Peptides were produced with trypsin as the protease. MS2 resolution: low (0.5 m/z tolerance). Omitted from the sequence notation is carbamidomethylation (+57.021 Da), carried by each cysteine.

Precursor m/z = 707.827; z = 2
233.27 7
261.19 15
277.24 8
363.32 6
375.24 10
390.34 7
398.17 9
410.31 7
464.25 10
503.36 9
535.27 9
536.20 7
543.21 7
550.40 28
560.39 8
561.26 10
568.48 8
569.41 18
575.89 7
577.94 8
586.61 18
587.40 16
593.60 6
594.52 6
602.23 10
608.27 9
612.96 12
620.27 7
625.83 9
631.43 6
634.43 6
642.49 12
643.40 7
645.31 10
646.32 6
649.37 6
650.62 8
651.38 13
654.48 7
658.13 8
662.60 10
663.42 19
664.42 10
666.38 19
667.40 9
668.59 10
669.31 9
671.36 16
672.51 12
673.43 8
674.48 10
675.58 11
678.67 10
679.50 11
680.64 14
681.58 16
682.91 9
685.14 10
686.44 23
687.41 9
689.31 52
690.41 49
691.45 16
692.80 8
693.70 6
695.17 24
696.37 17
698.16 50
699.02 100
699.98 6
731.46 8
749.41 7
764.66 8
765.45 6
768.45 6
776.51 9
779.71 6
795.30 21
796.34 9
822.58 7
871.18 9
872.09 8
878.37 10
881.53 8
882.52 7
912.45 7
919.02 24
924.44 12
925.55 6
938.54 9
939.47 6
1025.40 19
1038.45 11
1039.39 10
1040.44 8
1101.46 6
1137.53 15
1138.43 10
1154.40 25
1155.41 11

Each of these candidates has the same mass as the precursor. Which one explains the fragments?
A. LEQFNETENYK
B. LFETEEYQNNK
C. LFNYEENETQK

B
A count of matched b and y ions gives 3 for A, 16 for B and 9 for C.

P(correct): 0.99
Assigned peaks: a2 (233.27) | y2 or b2 (261.19) | y3 (375.24) | b3 (390.34) | y6++ (398.17) | y4 (503.36) | b5-H2O (602.23) | b5 (620.27) | y5-NH3 (649.37) | y10++ (651.38) | y5 (666.38) | y5 iso1 (667.40) | precursor-H2O++ (699.02) | b6 (749.41) | y6 (795.30) | y6 iso1 (796.34) | b7 (912.45) | y7 (924.44) | y7 iso1 (925.55) | y8 (1025.40) | b9-NH3 or y9-NH3 (1137.53) | y9 or b9 (1154.40)